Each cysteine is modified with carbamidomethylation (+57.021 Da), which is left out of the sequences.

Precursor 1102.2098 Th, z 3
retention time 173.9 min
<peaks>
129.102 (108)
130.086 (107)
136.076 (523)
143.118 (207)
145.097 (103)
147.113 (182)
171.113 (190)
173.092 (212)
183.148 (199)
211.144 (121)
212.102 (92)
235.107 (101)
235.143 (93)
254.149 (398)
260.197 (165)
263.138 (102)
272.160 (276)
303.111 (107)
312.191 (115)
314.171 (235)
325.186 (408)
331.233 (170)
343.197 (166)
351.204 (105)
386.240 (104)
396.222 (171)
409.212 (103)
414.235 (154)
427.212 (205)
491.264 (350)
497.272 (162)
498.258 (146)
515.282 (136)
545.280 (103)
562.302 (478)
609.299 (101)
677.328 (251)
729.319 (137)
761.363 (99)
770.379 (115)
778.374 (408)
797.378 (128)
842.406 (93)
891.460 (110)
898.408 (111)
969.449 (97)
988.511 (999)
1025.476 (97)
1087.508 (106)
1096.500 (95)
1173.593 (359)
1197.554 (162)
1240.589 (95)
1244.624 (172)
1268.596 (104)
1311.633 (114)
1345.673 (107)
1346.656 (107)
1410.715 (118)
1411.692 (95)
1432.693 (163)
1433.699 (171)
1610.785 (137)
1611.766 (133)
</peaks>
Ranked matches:
  GLTAATGMDALTHAVEAYVSTAANPITDACALK: 99%
Modifications: only the fixed ones | Calculated mass: 3303.6115 Da | Intensity explained: 77% | Protein match: Probable alcohol dehydrogenase (PMI0657, B4ESZ6) | Protein positions: 186-218 | Protein's organism: Proteus mirabilis
Matched peaks:
<peaks>
129.102 (108) "y1-H2O"
130.086 (107) "y1-NH3"
136.076 (523) "immonium Y"
143.118 (207) "a2"
145.097 (103) "internal TA-CO"
147.113 (182) "y1"
171.113 (190) "b2"
173.092 (212) "internal TA"
183.148 (199) "internal PI-CO"
211.144 (121) "internal PI"
212.102 (92) "internal NP"
235.107 (101) "internal AY"
235.143 (93) "internal YV-CO"
254.149 (398) "b3-H2O"
260.197 (165) "y2"
263.138 (102) "internal YV"
272.160 (276) "b3"
303.111 (107) "internal ACA"
312.191 (115) "internal PIT"
314.171 (235) "?"
325.186 (408) "b4-H2O"
331.233 (170) "y3"
343.197 (166) "b4"
351.204 (105) "?"
386.240 (104) "a5"
396.222 (171) "b5-H2O"
409.212 (103) "?"
414.235 (154) "b5"
427.212 (205) "?"
491.264 (350) "y4"
497.272 (162) "b6-H2O"
498.258 (146) "internal PITDA"
515.282 (136) "b6"
545.280 (103) "y5-NH3"
562.302 (478) "y5"
609.299 (101) "?"
677.328 (251) "y6"
729.319 (137) "?"
761.363 (99) "?"
770.379 (115) "b16(2+)"
778.374 (408) "y7"
797.378 (128) "?"
842.406 (93) "?"
891.460 (110) "y8"
898.408 (111) "?"
969.449 (97) "?"
988.511 (999) "y9"
1025.476 (97) "?"
1087.508 (106) "?"
1096.500 (95) "?"
1173.593 (359) "y11"
1197.554 (162) "?"
1240.589 (95) "b13"
1244.624 (172) "y12"
1268.596 (104) "?"
1311.633 (114) "b14"
1345.673 (107) "y13"
1346.656 (107) "?"
1410.715 (118) "b15"
1411.692 (95) "?"
1432.693 (163) "?"
1433.699 (171) "?"
1610.785 (137) "b17"
1611.766 (133) "?"
</peaks>

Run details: Species in the dataset: Candida albicans and Proteus mirabilis HI4320. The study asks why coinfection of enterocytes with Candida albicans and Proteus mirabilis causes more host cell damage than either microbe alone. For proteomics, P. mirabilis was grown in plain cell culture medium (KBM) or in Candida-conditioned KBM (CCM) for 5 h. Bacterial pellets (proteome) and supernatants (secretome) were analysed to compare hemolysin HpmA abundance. Experimental condition: strain: HI4320; medium: KBM cell culture medium; treatment: none (unconditioned medium); time: 5 h. Enzyme: trypsin. Spectra from Q Exactive HF.